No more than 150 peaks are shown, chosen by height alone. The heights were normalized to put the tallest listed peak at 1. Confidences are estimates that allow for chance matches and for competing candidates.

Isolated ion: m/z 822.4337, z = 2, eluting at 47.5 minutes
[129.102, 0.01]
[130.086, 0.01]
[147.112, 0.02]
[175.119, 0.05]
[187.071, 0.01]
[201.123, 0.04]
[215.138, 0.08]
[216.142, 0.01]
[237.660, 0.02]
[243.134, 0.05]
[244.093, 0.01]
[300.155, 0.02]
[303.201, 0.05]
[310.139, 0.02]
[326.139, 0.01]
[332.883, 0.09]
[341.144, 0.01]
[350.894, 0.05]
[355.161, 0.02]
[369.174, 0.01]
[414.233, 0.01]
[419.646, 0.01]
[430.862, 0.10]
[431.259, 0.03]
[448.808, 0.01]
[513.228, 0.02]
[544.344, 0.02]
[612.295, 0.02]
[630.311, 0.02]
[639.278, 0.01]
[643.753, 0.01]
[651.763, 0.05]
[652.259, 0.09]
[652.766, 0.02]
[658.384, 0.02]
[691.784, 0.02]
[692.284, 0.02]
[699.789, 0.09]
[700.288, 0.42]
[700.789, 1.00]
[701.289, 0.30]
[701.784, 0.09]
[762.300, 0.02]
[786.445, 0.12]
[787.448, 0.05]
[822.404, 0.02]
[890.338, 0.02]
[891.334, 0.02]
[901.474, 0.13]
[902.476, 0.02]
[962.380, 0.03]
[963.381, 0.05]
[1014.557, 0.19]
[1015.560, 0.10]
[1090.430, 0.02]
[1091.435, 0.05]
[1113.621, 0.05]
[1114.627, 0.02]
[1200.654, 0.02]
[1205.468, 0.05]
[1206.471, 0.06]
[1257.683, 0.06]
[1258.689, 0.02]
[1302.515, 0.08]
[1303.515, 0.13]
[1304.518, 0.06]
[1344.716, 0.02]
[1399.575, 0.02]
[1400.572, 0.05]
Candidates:
* ADLSGSVLDGANLQGVK - very high
Calculated mass: 1642.8526 Da | Share of listed intensity explained: 24% | Bonds covered: 13 of 16 | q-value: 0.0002 | Neutral mass: 1642.853 Da
Assignments: 1014.557: y10, 901.474: y9, 786.445: y8, 1015.560: y10 M+1, 1257.683: y13, 1113.621: y11, 787.448: y8 M+1, 303.201: y3, 431.259: y4, 1200.654: y12, 658.384: y6, 902.476: y9 M+1, 1114.627: y11 M+1, 147.112: y1, 513.228: b6-H2O, 612.295: b7-H2O, 1344.716: y14, 300.155: b3, 1258.689: y13 M+1, 630.311: b7, 544.344: y5, 187.071: b2, 369.174: b4-H2O, 244.093: DGA internal, 414.233: y4-NH3, 129.102: y1-H2O, 130.086: y1-NH3

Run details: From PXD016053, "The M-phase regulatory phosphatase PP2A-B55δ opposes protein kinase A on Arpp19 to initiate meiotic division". The sample is from Xenopus laevis. Enzyme used for proteolysis: trypsin. MS/MS acquired on Q Exactive Plus.